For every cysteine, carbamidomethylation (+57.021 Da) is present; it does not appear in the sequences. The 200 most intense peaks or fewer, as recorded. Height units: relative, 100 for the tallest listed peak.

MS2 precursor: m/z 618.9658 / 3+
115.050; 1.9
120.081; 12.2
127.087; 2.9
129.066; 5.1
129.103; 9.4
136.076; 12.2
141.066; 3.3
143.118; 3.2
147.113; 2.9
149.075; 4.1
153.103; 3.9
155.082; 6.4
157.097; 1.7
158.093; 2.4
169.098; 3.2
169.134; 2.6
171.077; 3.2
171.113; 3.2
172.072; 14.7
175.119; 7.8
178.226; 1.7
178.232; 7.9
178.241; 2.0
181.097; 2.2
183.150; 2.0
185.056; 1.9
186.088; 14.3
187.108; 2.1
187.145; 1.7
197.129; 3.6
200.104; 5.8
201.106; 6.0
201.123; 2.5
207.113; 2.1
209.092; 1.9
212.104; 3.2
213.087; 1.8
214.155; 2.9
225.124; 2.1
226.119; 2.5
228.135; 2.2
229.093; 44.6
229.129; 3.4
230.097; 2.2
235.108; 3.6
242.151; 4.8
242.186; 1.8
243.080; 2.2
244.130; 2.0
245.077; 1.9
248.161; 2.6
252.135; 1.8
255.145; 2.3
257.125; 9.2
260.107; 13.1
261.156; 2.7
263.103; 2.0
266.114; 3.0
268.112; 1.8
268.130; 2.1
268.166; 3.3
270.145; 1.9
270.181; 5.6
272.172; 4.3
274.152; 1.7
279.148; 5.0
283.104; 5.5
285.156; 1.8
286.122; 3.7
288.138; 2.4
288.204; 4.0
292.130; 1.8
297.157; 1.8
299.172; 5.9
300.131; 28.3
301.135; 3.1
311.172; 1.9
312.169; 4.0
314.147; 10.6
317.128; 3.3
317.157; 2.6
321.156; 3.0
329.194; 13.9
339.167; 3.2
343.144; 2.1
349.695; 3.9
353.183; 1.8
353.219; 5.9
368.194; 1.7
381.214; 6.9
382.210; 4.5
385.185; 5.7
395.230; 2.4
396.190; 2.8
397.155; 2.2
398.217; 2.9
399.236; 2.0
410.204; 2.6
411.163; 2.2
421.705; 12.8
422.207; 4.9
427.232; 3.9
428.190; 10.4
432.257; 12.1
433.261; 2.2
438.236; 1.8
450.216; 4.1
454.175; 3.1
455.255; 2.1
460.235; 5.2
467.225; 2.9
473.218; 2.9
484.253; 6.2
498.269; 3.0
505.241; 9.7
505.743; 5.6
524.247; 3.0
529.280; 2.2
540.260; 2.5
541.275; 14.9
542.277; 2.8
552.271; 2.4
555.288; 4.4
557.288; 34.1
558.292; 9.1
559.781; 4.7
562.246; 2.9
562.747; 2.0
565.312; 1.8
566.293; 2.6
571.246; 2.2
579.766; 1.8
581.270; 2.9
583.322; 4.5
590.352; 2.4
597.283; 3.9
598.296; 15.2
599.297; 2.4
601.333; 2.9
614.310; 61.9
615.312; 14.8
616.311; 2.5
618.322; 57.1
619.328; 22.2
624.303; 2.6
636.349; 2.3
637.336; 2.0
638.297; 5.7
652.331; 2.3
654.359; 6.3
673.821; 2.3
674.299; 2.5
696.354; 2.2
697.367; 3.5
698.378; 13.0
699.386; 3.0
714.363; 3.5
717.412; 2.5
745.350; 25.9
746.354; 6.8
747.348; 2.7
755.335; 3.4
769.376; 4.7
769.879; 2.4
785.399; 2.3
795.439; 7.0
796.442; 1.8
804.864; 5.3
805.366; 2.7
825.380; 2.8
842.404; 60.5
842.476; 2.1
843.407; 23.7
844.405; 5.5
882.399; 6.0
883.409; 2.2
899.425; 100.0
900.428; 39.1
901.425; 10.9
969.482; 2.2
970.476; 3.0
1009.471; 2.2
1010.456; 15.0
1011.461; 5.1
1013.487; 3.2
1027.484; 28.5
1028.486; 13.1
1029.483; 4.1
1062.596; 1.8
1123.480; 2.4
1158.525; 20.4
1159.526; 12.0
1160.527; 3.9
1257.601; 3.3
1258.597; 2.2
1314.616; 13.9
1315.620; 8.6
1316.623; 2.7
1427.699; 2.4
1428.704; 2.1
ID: [Carbamyl]-AGGAQLGVMQGPMGPMGPR (fairly confident)
Chemical formula: C76H127N25O23S3
Monoisotopic mass: 1853.8699 Da
Precursor mass error: +3.1 ppm
Intensity explained: 65%
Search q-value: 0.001
Organism: Homo sapiens
Peak annotations:
- 115.050: b1
- 127.087: int GP-CO
- 129.066: int GA
- 129.103: int GV-CO
- 143.118: int LG-CO
- 155.082: int GP
- 157.097: int GV
- 158.093: y1-NH3
- 171.113: int LG
- 172.072: b2
- 175.119: y1
- 186.088: int QG
- 200.104: int AQ
- 214.155: int QL-CO
- 229.093: b3
- 230.097: b3 M+1
- 242.151: int QL
- 255.145: y2-NH3
- 257.125: int GAQ
- 260.107: int MQ
- 270.181: int LGV
- 272.172: y2
- 279.148: y5++
- 286.122: int GPM
- 288.138: int GVM
- 299.172: int QLG
- 300.131: b4
- 301.135: b4 M+1
- 312.169: y3-NH3
- 314.147: int GGAQ
- 317.128: int MQG
- 329.194: y3
- 343.144: int GPMG
- 411.163: b5-NH3
- 421.705: y8++
- 422.207: y8++ M+1
- 428.190: b5
- 450.216: y9++
- 460.235: y4
- 524.247: b6-NH3
- 540.260: y5-NH3
- 541.275: b6
- 542.277: b6 M+1
- 557.288: y5
- 558.292: y5 M+1
- 579.766: y11++
- 581.270: b7-NH3
- 597.283: y6-NH3
- 598.296: b7
- 599.297: b7 M+1
- 614.310: y6
- 615.312: y6 M+1
- 616.311: y6 M+2
- 697.367: b8
- 745.350: y7
- 746.354: y7 M+1
- 825.380: y8-NH3
- 842.404: y8
- 843.407: y8 M+1
- 844.405: y8 M+2
- 882.399: y9-NH3
- 883.409: y9-NH3 M+1
- 899.425: y9
- 900.428: y9 M+1
- 901.425: y9 M+2
- 1010.456: y10-NH3
- 1011.461: y10-NH3 M+1
- 1013.487: b11
- 1027.484: y10
- 1028.486: y10 M+1
- 1029.483: y10 M+2
- 1158.525: y11
- 1159.526: y11 M+1
- 1160.527: y11 M+2
- 1257.601: y12
- 1258.597: y12 M+1
- 1314.616: y13
- 1315.620: y13 M+1
- 1316.623: y13 M+2
- 1427.699: y14
- 1428.704: y14 M+1

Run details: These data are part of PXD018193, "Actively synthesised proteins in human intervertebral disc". The biological source of the sample is Homo sapiens. The protease used was trypsin. MS2 spectra: HCD, acquired on Orbitrap Fusion Lumos.